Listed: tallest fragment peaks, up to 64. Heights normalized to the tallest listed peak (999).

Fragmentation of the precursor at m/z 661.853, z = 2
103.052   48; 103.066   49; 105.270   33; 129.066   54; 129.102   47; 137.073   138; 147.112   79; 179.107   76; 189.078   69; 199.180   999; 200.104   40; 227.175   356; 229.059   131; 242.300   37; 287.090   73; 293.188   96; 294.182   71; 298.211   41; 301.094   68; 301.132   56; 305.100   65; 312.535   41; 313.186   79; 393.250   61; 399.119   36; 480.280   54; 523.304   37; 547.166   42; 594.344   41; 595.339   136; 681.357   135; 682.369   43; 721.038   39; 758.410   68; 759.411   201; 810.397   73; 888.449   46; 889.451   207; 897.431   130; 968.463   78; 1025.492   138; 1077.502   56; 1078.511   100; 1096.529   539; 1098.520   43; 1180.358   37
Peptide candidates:
- LIAGASEGGSSVFK 0.99
Modifications: none
Calculated monoisotopic mass: 1321.6878 Da
Source protein: aspartate--tRNA ligase (LOC112274283, A0A7I4C6V1)
Position in protein: 276-289
Precursor neutral mass: 1321.691 Da
Residues the ladder does not order: G8-S10
Identified fragments: 129.07: AG internal, 129.10: y1-H2O+, 147.11: y1+, 199.18: a2+, 200.10: AGA internal, 227.18: b2+, 294.18: y2+, 298.21: b3+, 313.19: IAGA internal, 393.25: y3+, 480.28: y4+, 681.36: y7+, 810.40: y8+, 897.43: y9+, 968.46: y10+, 1025.49: y11+, 1078.51: y12-H2O+, 1096.53: y12+

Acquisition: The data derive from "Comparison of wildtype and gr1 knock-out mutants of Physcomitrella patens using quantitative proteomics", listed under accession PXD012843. The biological source of the sample is Physcomitrium patens. Recorded for this sample: material: protonema; treatment: low light; mixed genotypes: wild type background (plastid roGFP2 sensor line) and gr1 knockout. Cleavage enzyme: trypsin. Recorded with HCD fragmentation (instrument: Q Exactive).